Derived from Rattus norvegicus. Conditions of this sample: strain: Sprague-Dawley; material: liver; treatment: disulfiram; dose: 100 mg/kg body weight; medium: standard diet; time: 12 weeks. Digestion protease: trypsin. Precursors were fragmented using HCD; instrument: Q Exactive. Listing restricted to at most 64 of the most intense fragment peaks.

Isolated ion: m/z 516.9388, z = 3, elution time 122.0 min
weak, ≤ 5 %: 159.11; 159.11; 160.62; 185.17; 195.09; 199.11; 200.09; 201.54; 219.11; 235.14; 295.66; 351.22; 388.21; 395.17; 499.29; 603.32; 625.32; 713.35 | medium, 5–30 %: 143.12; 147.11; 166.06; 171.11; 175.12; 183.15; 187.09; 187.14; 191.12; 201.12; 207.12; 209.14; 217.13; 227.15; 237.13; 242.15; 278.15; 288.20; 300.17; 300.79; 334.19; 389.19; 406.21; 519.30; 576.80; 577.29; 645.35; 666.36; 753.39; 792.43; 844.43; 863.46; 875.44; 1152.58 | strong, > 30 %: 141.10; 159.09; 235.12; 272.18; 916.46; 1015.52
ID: IWPHVYSFLQMK [0.99]
Modified residues: none
Elemental formula: C76H109N17O16S
Calculated monoisotopic mass: 1547.7959 Da
Error: -0.9 ppm
Backbone bonds with an ion: 10 of 11
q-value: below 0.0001
Organism: Rattus norvegicus
Measured neutral mass: 1547.795 Da
Order taken from the database: I1-W2
Identified fragments: 147.11 (y1); 278.15 (y2); 406.21 (y3); 519.30 (y4); 666.36 (y5); 753.39 (y6); 916.46 (y7); 1015.52 (y8); 1152.58 (y9); 576.80 (y9²⁺); 625.32 (y10²⁺); 300.17 (b2); 389.19 (y3-NH3); 272.18 (a2); 334.19 (int PHV); 159.09 (immonium W)